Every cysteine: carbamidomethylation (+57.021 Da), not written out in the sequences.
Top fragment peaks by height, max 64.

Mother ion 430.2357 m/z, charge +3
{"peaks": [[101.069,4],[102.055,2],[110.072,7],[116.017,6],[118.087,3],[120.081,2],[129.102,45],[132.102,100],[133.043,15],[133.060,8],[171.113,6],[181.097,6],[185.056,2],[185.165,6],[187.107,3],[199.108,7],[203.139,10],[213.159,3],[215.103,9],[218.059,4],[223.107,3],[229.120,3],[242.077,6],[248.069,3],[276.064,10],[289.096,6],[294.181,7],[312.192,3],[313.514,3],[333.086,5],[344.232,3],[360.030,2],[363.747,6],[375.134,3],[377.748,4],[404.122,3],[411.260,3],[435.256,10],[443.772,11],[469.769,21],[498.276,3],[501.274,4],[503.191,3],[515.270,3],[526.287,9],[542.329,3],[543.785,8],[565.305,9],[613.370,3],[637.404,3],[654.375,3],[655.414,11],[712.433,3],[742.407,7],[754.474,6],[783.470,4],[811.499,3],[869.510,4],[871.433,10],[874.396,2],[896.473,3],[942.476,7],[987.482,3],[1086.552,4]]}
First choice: SKKPTIVDCGAL (very high)
Modifications: only the fixed ones; Elemental formula: C55H97N15O18S; Precursor error: -0.3 ppm; Explained intensity: 48%; Cleavages seen: 8 of 11; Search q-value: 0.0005; Species: Sordaria macrospora; Residues the ladder does not order: S1-K3, P4-T5
Identified fragments:
- y1, 132.102
- imm. C(cam), 133.043
- b6, 655.414
- b8^2, 435.256
- y2, 203.139
- int. PTIVD, 526.287
- b10^2, 543.785
- int. PTI-H2O, 294.181
- b2-NH3, 199.108
- b7, 754.474
- int. CGA, 289.096
- int. DCG, 333.086
- b8, 869.510
- b7^2, 377.748
- b10, 1086.552
- int. PTI, 312.192
- b9^2, 515.270
- int. DCGA, 404.122
- int. PTIV, 411.260
- b6-H2O, 637.404
- b3, 344.232
- int. VDC, 375.134
- b5, 542.329

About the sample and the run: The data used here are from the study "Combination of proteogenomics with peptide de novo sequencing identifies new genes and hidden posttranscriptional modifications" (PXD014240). Origin (species): Sordaria macrospora. Experimental condition: strain: R19027 (wild type); genotype: wild type; genome: PRJNA391581; material: mycelium; time: 7 days; medium: BMM liquid medium; method: trypsin digestion, pH 8. The proteins had been digested by trypsin.